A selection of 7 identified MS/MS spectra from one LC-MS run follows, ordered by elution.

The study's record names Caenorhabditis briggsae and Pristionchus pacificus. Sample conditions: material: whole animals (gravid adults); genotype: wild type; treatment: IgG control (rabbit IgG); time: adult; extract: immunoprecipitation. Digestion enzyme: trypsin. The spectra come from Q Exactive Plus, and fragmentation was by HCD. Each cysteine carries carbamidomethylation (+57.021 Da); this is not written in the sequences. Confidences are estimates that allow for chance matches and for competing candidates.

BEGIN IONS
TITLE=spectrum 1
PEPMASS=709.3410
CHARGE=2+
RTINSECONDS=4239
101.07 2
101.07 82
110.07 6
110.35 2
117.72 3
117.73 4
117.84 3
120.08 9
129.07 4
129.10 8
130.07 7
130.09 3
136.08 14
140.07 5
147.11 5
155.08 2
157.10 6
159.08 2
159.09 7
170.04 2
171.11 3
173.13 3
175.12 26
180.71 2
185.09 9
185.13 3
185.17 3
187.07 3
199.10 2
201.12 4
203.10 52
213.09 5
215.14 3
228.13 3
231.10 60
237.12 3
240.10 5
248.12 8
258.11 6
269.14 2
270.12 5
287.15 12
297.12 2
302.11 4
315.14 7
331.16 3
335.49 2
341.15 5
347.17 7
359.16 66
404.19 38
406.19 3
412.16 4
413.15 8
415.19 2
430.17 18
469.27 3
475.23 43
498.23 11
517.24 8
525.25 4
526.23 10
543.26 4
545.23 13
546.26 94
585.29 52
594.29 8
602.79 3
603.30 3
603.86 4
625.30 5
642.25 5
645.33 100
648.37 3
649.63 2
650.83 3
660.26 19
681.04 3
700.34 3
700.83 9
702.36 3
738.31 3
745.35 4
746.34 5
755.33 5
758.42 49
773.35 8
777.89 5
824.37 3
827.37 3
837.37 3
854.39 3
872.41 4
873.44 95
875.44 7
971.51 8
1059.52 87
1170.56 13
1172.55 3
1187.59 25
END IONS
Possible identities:
* TEQWDIVAAGGDR [confident]
Mods: none | Formula: C60H92N18O22 | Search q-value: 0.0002 | Neutral mass: 1416.667 Da | Order not shown by the fragments: T1-E2, G11-D12
Peak identities:
* 175.12 = y1
* 347.17 = y3
* 404.19 = y4
* 475.23 = y5
* 546.26 = y6
* 645.33 = y7
* 758.42 = y8
* 873.44 = y9
* 1059.52 = y10
* 1187.59 = y11
* 594.29 = y11 2+
* 231.10 = b2
* 359.16 = b3
* 545.23 = b4
* 660.26 = b5
* 773.35 = b6
* 872.41 = b7
* 1170.56 = y11-NH3
* 585.29 = y11-H2O 2+
* 213.09 = b2-H2O
* 341.15 = b3-H2O
* 642.25 = b5-H2O
* 755.33 = b6-H2O
* 203.10 = a2
* 331.16 = a3
* 517.24 = a4
* 745.35 = a6
* 700.34 = precursor-H2O 2+
* 700.83 = precursor-NH3 2+
* 129.07 = int(AG)
* 171.11 = int(VA)
* 240.10 = int(EQ-H2O)
* 258.11 = int(EQ)
* 287.15 = int(QW-CO)
* 302.11 = int(WD)
* 315.14 = int(QW)
* 415.19 = int(WDI)
* 430.17 = int(QWD)
* 543.26 = int(QWDI)
* 101.07 = imm Q
* 159.09 = imm W

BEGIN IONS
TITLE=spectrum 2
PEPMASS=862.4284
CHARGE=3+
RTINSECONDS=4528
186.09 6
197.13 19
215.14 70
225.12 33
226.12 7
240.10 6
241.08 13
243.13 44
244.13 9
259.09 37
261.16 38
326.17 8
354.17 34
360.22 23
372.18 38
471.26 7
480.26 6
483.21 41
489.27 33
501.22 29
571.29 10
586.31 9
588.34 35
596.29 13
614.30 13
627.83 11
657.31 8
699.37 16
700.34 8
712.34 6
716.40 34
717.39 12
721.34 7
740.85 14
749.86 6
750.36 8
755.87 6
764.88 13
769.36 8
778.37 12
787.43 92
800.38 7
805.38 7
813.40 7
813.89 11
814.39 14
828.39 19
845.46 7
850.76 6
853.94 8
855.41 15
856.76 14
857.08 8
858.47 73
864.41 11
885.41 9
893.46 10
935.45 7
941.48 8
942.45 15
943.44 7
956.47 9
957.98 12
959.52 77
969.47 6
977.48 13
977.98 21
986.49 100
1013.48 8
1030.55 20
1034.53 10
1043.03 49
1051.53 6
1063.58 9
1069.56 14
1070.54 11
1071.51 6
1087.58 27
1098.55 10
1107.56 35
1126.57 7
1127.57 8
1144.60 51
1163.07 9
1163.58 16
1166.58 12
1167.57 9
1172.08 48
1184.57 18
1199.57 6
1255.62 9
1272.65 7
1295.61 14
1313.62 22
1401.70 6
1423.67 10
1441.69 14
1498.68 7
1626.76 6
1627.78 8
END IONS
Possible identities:
* ELEELGERLDEQGGATAAQVEVNK [confident]
Mods: none | Formula: C107H177N31O43 | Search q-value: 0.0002 | Neutral mass: 2584.263 Da | Order not shown by the fragments: E1-L2, N23-K24
Peak identities:
* 261.16 = y2
* 360.22 = y3
* 489.27 = y4
* 588.34 = y5
* 716.40 = y6
* 787.43 = y7
* 858.47 = y8
* 959.52 = y9
* 480.26 = y9 2+
* 1030.55 = y10
* 1087.58 = y11
* 1144.60 = y12
* 1272.65 = y13
* 1401.70 = y14
* 893.46 = y17 2+
* 957.98 = y18 2+
* 986.49 = y19 2+
* 1043.03 = y20 2+
* 1107.56 = y21 2+
* 1172.08 = y22 2+
* 243.13 = b2
* 372.18 = b3
* 501.22 = b4
* 614.30 = b5
* 956.47 = b8
* 1069.56 = b9
* 1184.57 = b10
* 1313.62 = b11
* 657.31 = b11 2+
* 1441.69 = b12
* 721.34 = b12 2+
* 1498.68 = b13
* 749.86 = b13 2+
* 778.37 = b14 2+
* 1626.76 = b15
* 813.89 = b15 2+
* 864.41 = b16 2+
* 935.45 = b18 2+
* 1163.07 = b22 2+
* 244.13 = y2-NH3
* 471.26 = y4-H2O
* 699.37 = y6-NH3
* 1070.54 = y11-NH3
* 1126.57 = y12-H2O
* 1127.57 = y12-NH3
* 1255.62 = y13-NH3
* 627.83 = y13-H2O 2+
* 750.36 = y15-NH3 2+
* 977.48 = y19-H2O 2+
* 977.98 = y19-NH3 2+
* 1034.53 = y20-NH3 2+
* 1098.55 = y21-H2O 2+
* 1163.58 = y22-NH3 2+
* 225.12 = b2-H2O
* 354.17 = b3-H2O
* 483.21 = b4-H2O
* 596.29 = b5-H2O
* 1051.53 = b9-H2O
* 1166.58 = b10-H2O
* 1167.57 = b10-NH3
* 1295.61 = b11-H2O
* 1423.67 = b12-H2O
* 712.34 = b12-H2O 2+
* 740.85 = b13-H2O 2+
* 769.36 = b14-H2O 2+
* 805.38 = b15-NH3 2+
* 855.41 = b16-H2O 2+
* 215.14 = a2
* 586.31 = a5
* 856.76 = precursor-NH3 3+
* 186.09 = int(QG)
* 241.08 = int(EE-H2O)
* 259.09 = int(EE)
* 814.39 = b15 2+ isotope
* 1627.78 = b15 isotope

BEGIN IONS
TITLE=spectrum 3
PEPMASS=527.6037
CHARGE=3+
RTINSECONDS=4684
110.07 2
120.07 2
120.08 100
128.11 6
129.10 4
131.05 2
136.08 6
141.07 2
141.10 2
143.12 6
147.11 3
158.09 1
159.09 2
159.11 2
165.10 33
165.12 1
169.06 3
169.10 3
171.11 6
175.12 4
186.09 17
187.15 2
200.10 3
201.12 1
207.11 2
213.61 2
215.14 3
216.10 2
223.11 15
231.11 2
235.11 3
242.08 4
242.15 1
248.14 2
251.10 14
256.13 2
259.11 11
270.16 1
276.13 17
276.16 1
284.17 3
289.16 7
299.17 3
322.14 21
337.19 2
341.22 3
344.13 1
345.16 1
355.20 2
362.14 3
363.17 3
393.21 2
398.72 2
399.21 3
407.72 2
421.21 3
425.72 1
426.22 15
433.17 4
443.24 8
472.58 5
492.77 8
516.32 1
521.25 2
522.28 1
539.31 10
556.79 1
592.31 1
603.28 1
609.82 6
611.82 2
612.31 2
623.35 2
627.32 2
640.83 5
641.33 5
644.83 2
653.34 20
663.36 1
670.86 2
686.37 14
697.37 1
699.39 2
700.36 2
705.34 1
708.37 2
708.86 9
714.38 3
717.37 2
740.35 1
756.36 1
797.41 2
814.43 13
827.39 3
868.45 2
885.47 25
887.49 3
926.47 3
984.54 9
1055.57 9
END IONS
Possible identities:
* FQSYAVAQFLHNR [confident]
Mods: none | Formula: C73H105N21O19 | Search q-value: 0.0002 | Neutral mass: 1579.789 Da | Order not shown by the fragments: none
Peak identities:
* 175.12 = y1
* 289.16 = y2
* 426.22 = y3
* 213.61 = y3 2+
* 539.31 = y4
* 270.16 = y4 2+
* 686.37 = y5
* 814.43 = y6
* 407.72 = y6 2+
* 885.47 = y7
* 443.24 = y7 2+
* 984.54 = y8
* 492.77 = y8 2+
* 1055.57 = y9
* 609.82 = y10 2+
* 653.34 = y11 2+
* 717.37 = y12 2+
* 276.13 = b2
* 363.17 = b3
* 158.09 = y1-NH3
* 522.28 = y4-NH3
* 399.21 = y6-NH3 2+
* 868.45 = y7-NH3
* 644.83 = y11-NH3 2+
* 708.37 = y12-H2O 2+
* 708.86 = y12-NH3 2+
* 259.11 = b2-NH3
* 345.16 = b3-H2O
* 248.14 = a2
* 143.12 = int(AV-CO)
* 171.11 = int(AV)
* 200.10 = int(AQ)
* 207.11 = int(YA-CO)
* 216.10 = int(QS)
* 223.11 = int(SY-CO)
* 235.11 = int(YA)
* 242.15 = int(AVA)
* 251.10 = int(SY)
* 299.17 = int(VAQ)
* 322.14 = int(SYA)
* 421.21 = int(SYAV)
* 110.07 = imm H
* 120.08 = imm F
* 136.08 = imm Y

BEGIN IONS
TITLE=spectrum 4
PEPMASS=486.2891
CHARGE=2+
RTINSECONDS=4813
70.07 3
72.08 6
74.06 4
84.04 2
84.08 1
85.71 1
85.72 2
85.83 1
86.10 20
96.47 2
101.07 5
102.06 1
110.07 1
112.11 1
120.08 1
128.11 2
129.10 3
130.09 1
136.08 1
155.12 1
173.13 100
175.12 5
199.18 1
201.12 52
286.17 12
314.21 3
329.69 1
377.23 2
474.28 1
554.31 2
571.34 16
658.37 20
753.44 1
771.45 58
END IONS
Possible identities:
* TVLSPWLR [confident]
Mods: none | Formula: C46H74N12O11 | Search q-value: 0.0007 | Neutral mass: 970.564 Da | Order not shown by the fragments: T1-V2, W6-L7
Peak identities:
* 175.12 = y1
* 474.28 = y3
* 571.34 = y4
* 286.17 = y4 2+
* 658.37 = y5
* 329.69 = y5 2+
* 771.45 = y6
* 201.12 = b2
* 314.21 = b3
* 554.31 = y4-NH3
* 753.44 = y6-H2O
* 377.23 = y6-H2O 2+
* 74.06 = a1
* 173.13 = a2
* 70.07 = imm P
* 72.08 = imm V
* 86.10 = imm L/I

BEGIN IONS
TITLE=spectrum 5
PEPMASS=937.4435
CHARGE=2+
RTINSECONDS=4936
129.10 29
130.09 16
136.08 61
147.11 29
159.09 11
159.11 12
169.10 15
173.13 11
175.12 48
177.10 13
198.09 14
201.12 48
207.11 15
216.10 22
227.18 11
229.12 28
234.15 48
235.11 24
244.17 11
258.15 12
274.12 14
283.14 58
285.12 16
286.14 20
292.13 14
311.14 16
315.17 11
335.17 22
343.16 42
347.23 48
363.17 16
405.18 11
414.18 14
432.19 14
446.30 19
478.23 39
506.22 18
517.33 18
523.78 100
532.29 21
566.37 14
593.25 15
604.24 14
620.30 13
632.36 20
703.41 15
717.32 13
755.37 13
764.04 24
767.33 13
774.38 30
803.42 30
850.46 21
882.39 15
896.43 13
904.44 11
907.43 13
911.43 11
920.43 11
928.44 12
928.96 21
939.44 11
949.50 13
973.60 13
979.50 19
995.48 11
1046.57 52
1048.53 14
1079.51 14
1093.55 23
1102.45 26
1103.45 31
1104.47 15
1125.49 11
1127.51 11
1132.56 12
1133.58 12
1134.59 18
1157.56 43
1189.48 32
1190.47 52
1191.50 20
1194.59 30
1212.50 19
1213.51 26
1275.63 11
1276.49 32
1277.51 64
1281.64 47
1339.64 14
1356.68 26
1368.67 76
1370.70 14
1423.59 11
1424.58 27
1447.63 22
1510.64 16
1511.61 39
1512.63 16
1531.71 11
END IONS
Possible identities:
* DLGGYSSTNEFADAVISK [confident]
Mods: none | Formula: C81H124N20O31 | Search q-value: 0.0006 | Neutral mass: 1872.872 Da | Order not shown by the fragments: D1-L2
Peak identities:
* 147.11 = y1
* 234.15 = y2
* 347.23 = y3
* 446.30 = y4
* 517.33 = y5
* 632.36 = y6
* 703.41 = y7
* 850.46 = y8
* 979.50 = y9
* 1093.55 = y10
* 1194.59 = y11
* 1281.64 = y12
* 1368.67 = y13
* 1531.71 = y14
* 229.12 = b2
* 286.14 = b3
* 343.16 = b4
* 506.22 = b5
* 593.25 = b6
* 129.10 = y1-H2O
* 130.09 = y1-NH3
* 1510.64 = b15-NH3
* 201.12 = a2
* 258.15 = a3
* 315.17 = a4
* 478.23 = a5
* 928.44 = precursor-H2O 2+
* 405.18 = int(FADA)
* 136.08 = imm Y

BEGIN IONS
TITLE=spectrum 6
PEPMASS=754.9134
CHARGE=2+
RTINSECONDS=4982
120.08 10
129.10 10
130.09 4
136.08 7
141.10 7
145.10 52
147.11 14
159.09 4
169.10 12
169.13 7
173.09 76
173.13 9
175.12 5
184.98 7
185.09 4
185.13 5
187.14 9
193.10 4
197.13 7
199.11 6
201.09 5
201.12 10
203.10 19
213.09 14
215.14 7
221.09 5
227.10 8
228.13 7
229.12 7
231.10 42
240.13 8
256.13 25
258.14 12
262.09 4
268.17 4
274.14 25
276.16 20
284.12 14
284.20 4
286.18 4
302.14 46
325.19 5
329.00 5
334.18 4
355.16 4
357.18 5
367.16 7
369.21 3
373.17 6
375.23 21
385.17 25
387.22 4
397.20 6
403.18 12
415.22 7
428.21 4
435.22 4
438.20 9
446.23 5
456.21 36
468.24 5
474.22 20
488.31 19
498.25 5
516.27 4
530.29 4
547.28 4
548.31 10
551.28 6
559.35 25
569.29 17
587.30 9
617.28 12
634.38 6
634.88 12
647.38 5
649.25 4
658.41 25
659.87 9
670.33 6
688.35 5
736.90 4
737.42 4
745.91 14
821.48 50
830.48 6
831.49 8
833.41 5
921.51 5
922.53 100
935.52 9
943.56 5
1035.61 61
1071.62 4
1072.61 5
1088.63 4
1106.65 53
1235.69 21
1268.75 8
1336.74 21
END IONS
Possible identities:
* TATEALTYVALVEK [confident]
Mods: none | Formula: C68H113N15O23 | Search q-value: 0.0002 | Neutral mass: 1507.812 Da | Order not shown by the fragments: T1-A2
Peak identities:
* 147.11 = y1
* 276.16 = y2
* 375.23 = y3
* 488.31 = y4
* 559.35 = y5
* 658.41 = y6
* 821.48 = y7
* 922.53 = y8
* 1035.61 = y9
* 1106.65 = y10
* 1235.69 = y11
* 1336.74 = y12
* 173.09 = b2
* 274.14 = b3
* 403.18 = b4
* 474.22 = b5
* 587.30 = b6
* 688.35 = b7
* 129.10 = y1-H2O
* 130.09 = y1-NH3
* 258.14 = y2-H2O
* 1088.63 = y10-H2O
* 659.87 = y12-H2O 2+
* 256.13 = b3-H2O
* 385.17 = b4-H2O
* 456.21 = b5-H2O
* 569.29 = b6-H2O
* 833.41 = b8-H2O
* 145.10 = a2
* 446.23 = a5
* 745.91 = precursor-H2O 2+
* 185.13 = int(AL)
* 187.14 = int(LT-CO)
* 197.13 = int(LT-H2O)
* 201.09 = int(EA)
* 201.12 = int(VE-CO)
* 203.10 = int(TE-CO)
* 213.09 = int(TE-H2O)
* 215.14 = int(LT)
* 229.12 = int(VE)
* 231.10 = int(TE)
* 268.17 = int(ALT-H2O)
* 284.12 = int(ATE-H2O)
* 284.20 = int(VAL)
* 286.18 = int(ALT)
* 302.14 = int(ATE)
* 334.18 = int(YVA)
* 373.17 = int(ATEA)
* 415.22 = int(TEAL)
* 435.22 = int(TYVA)
* 136.08 = imm Y

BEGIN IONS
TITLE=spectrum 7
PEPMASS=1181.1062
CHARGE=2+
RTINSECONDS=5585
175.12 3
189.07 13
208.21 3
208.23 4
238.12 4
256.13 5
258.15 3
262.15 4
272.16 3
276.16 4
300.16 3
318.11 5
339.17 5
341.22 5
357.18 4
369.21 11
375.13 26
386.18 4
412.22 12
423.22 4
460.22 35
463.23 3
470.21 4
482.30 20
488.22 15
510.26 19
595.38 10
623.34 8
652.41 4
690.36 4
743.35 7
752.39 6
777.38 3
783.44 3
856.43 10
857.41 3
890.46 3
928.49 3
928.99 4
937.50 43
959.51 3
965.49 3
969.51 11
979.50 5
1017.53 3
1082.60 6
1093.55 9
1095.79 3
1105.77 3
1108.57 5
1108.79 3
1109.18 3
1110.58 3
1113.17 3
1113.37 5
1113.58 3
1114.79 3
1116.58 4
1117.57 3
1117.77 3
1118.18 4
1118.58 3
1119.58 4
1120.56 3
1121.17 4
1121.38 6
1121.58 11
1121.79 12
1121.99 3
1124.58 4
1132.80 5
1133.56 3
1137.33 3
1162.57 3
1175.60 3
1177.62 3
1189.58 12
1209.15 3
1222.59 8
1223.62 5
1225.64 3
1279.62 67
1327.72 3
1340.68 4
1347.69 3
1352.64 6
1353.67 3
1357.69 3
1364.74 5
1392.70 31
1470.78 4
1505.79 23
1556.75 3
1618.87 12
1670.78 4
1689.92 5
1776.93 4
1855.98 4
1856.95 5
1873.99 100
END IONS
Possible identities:
* GMEGIPSALLIGENNLEISFEK [confident]
Mods: none | Formula: C104H169N25O35S | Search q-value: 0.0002 | Neutral mass: 2360.198 Da | Order not shown by the fragments: G1-M2, N15-L16, E21-K22
Peak identities:
* 276.16 = y2
* 423.22 = y3
* 510.26 = y4
* 623.34 = y5
* 752.39 = y6
* 979.50 = y8
* 1093.55 = y9
* 1222.59 = y10
* 1279.62 = y11
* 1392.70 = y12
* 1505.79 = y13
* 1618.87 = y14
* 1689.92 = y15
* 1776.93 = y16
* 1873.99 = y17
* 937.50 = y17 2+
* 189.07 = b2
* 318.11 = b3
* 375.13 = b4
* 488.22 = b5
* 743.35 = b8
* 856.43 = b9
* 969.51 = b10
* 1082.60 = b11
* 258.15 = y2-H2O
* 1855.98 = y17-H2O
* 1856.95 = y17-NH3
* 928.49 = y17-H2O 2+
* 928.99 = y17-NH3 2+
* 470.21 = b5-H2O
* 460.22 = a5
* 238.12 = int(PSA-H2O)
* 256.13 = int(PSA)
* 272.16 = int(SAL)
* 300.16 = int(EGI)
* 339.17 = int(NLE-H2O)
* 357.18 = int(NLE)
* 369.21 = int(IPSA)
* 482.30 = int(PSALL)
* 595.38 = int(PSALLI)